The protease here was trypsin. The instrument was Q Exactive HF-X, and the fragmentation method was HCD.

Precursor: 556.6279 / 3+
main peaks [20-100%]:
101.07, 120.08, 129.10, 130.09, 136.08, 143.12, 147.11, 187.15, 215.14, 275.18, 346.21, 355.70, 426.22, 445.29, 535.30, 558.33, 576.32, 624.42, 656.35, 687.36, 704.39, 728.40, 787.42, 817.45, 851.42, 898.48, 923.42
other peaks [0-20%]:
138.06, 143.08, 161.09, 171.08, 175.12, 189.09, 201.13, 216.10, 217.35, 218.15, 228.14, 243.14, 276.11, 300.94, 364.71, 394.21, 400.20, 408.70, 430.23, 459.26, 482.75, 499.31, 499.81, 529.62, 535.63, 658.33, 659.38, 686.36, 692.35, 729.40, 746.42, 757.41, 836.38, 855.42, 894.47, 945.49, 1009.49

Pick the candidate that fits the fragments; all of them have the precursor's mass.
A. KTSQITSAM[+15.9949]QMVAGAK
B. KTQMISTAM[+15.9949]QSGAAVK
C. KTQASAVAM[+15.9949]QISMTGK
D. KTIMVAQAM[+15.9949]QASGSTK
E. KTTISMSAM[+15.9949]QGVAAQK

Chosen: A (KTSQITSAM[+15.9949]QMVAGAK). How many b and y ions does each candidate match? 14 for A, 1 for B, 2 for C, 1 for D and 3 for E.

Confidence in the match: secure
Ions assigned:
| m/z | ion |
|---|---|
| 101.07 | imm(Q) |
| 129.10 | y1-H2O |
| 130.09 | y1-NH3 |
| 147.11 | y1 |
| 201.13 | y2-NH3 |
| 218.15 | y2 |
| 228.14 | int. VAG |
| 275.18 | y3 |
| 346.21 | y4 |
| 364.71 | b7-H2O²⁺ |
| 394.21 | y8-CH4SO²⁺ |
| 426.22 | y8²⁺ |
| 482.75 | b9²⁺ |
| 535.30 | precursor-CH4SO³⁺ |
| 558.33 | b5 |
| 576.32 | y6 |
| 659.38 | b6 |
| 687.36 | y7-NH3 |
| 704.39 | y7 |
| 728.40 | b7-H2O |
| 729.40 | b7-NH3 |
| 746.42 | b7 |
| 787.42 | y8-CH4SO |
| 817.45 | b8 |
| 851.42 | y8 |
| 945.49 | y10-CH4SO |
| 1009.49 | y10 |